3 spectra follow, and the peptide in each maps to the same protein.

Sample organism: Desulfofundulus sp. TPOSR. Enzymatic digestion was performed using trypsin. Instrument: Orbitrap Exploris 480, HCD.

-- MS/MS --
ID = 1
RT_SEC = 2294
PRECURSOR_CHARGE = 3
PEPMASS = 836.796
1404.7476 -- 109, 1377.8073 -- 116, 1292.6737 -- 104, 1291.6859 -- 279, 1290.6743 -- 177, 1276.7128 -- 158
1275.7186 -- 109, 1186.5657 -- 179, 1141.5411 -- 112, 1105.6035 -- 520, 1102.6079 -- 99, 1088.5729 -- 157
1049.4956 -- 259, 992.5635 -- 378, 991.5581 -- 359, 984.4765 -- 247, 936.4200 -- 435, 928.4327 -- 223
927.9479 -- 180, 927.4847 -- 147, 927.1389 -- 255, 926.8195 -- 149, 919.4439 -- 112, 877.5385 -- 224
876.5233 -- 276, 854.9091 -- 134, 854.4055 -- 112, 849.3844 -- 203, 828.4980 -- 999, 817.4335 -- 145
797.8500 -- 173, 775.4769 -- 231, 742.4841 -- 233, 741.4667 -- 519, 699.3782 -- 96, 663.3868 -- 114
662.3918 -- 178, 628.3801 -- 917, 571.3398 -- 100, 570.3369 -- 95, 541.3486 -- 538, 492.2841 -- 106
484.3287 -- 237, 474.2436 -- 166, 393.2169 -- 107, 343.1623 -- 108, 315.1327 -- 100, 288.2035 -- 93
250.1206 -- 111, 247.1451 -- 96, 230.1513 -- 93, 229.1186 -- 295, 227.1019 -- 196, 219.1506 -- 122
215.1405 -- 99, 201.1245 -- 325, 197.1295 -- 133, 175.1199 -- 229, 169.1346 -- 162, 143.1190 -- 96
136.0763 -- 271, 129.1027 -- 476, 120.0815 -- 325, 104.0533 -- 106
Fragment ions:
m/z 175.1199: y1 +R
m/z 288.2035: y2 +L
m/z 484.3287: y4 +PV
m/z 541.3486: y5 +G
m/z 628.3801: y6 +S
m/z 741.4667: y7 +L
m/z 828.4980: y8 +S
m/z 991.5581: y9 +Y
m/z 1105.6035: y10 +N
m/z 1275.7186: y12 +GI
m/z 230.1513: b2 +TK
m/z 393.2169: b3 +Y
m/z 492.2841: b4 +V
m/z 662.3918: b6 +GI
m/z 775.4769: b7 +I
m/z 876.5233: b8 +T
m/z 1102.6079: b10 +PE
m/z 1290.6743: b12 +MG
m/z 1088.5729: y10-NH3
m/z 169.1346: int. PV-CO
m/z 197.1295: int. PV
m/z 201.1245: int. SL
m/z 215.1405: int. IT
m/z 227.1019: int. PE
m/z 104.0533: imm. M
m/z 136.0763: imm. Y
m/z 992.5635: y9 isotope
m/z 1276.7128: y12 isotope
m/z 1291.6859: b12 isotope
Best hit: TKYVGIITPEMGINYSLSGPVLR, secure
Probably mixed in: VENAELFLYNMHISPYDQGNR/3 at m/z 837.41, with b2 229.1186, b3 343.1623, y4 474.2436, y7 849.3844, y8 936.4200, y10 1186.5657

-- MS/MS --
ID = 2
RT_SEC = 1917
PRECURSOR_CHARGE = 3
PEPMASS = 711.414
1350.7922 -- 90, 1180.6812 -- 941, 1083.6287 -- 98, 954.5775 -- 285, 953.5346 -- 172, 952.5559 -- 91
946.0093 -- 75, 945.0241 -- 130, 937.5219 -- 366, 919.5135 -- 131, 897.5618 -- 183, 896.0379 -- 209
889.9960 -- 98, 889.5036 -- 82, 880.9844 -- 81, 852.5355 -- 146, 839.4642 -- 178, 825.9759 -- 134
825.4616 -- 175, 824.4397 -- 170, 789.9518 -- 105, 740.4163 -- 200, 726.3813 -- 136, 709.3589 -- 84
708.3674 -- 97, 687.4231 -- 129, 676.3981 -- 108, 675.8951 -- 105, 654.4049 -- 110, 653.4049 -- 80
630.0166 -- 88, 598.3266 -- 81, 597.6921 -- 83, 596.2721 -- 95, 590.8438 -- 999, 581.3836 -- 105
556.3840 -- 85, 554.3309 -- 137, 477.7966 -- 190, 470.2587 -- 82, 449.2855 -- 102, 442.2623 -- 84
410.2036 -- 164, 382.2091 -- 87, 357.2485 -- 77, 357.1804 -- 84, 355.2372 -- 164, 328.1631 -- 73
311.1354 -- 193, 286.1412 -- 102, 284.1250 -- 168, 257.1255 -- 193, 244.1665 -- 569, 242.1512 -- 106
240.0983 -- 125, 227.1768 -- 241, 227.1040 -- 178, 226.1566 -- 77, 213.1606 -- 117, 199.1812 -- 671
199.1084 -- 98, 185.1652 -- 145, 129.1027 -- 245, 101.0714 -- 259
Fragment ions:
m/z 244.1665: y2 +PK
m/z 357.2485: y3 +I
m/z 556.3840: y5 +AK
m/z 687.4231: y6 +M
m/z 897.5618: y8 +PI
m/z 449.2855: y8++
m/z 954.5775: y9 +G
m/z 477.7966: y9++
m/z 1083.6287: y10 +E
m/z 1180.6812: y11 +P
m/z 590.8438: y11++
m/z 1350.7922: y13 +GL
m/z 675.8951: y13++
m/z 740.4163: y14++ +E
m/z 789.9518: y15++ +V
m/z 825.4616: y16++ +A
m/z 889.5036: y17++ +Q
m/z 953.5346: y18++ +Q
m/z 227.1768: b2 +II
m/z 355.2372: b3 +Q
m/z 554.3309: b5 +QA
m/z 653.4049: b6 +V
m/z 839.4642: b8 +EG
m/z 952.5559: b9 +L
m/z 945.0241: b18++
m/z 129.1027: y1-H2O
m/z 226.1566: y2-H2O
m/z 880.9844: y17-NH3++
m/z 199.1812: a2
m/z 199.1084: int. PE-CO
m/z 227.1040: int. PE
m/z 242.1512: int. IQ
m/z 257.1255: int. QQ
m/z 284.1250: int. PEG
m/z 286.1412: int. VEG
m/z 328.1631: int. QQA
m/z 357.1804: int. AVEG
m/z 654.4049: int. PIMAKI
m/z 101.0714: imm. Q
m/z 676.3981: y13++ isotope
Best hit: IIQQAVEGLPEGPIMAKIPK, secure

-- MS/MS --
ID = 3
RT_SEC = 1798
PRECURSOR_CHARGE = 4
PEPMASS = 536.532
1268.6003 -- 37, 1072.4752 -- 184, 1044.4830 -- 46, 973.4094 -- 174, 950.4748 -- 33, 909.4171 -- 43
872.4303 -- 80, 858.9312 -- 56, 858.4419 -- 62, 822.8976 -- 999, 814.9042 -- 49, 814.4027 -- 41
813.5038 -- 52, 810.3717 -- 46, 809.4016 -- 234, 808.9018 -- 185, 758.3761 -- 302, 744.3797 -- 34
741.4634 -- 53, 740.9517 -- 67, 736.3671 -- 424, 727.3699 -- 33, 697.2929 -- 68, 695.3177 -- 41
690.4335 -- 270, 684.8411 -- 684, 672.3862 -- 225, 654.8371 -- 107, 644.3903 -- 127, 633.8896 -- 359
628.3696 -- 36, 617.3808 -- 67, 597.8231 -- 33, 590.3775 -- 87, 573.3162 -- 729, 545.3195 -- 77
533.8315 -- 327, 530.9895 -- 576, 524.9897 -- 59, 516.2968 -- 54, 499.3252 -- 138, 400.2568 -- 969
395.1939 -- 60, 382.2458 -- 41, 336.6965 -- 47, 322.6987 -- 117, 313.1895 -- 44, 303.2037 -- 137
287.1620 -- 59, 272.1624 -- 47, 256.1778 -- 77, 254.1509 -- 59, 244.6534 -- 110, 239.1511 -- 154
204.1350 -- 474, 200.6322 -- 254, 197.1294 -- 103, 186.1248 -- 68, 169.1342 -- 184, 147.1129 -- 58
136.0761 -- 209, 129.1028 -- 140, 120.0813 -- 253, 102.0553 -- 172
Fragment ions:
m/z 147.1129: y1 +K
m/z 204.1350: y2 +G
m/z 303.2037: y3 +V
m/z 400.2568: y4 +P
m/z 200.6322: y4++
m/z 499.3252: y5 +V
m/z 628.3696: y6 +E
m/z 654.8371: y11++
m/z 736.3671: y12++ +Y
m/z 256.1778: b2 +VR
m/z 516.2968: b4 +PY
m/z 573.3162: b5 +G
m/z 287.1620: b5++
m/z 672.3862: b6 +V
m/z 336.6965: b6++
m/z 950.4748: b8 +YD
m/z 684.8411: b11++ +RFD
m/z 758.3761: b12++ +F
m/z 822.8976: b13++ +E
m/z 872.4303: b14++ +V
m/z 129.1028: y1-H2O
m/z 186.1248: y2-H2O
m/z 382.2458: y4-H2O
m/z 239.1511: b2-NH3
m/z 545.3195: a5
m/z 644.3903: a6
m/z 169.1342: int. VP-CO
m/z 197.1294: int. VP
m/z 254.1509: int. PVG
m/z 102.0553: imm. E
m/z 120.0813: imm. F
m/z 136.0761: imm. Y
Best hit: VRPYGVYDRFDFEVPVGK, secure

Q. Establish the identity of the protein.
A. NADH-quinone oxidoreductase subunit D (nuoD, A0A1M6KVT4, Desulfofundulus thermosubterraneus).

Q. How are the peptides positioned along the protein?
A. TKYVGIITPEMGINYSLSGPVLR (198-220), VRPYGVYDRFDFEVPVGK (231-248), IIQQAVEGLPEGPIMAKIPK (269-288).

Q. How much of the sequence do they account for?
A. The protein has 364 residues and they cover 61 of them (17%).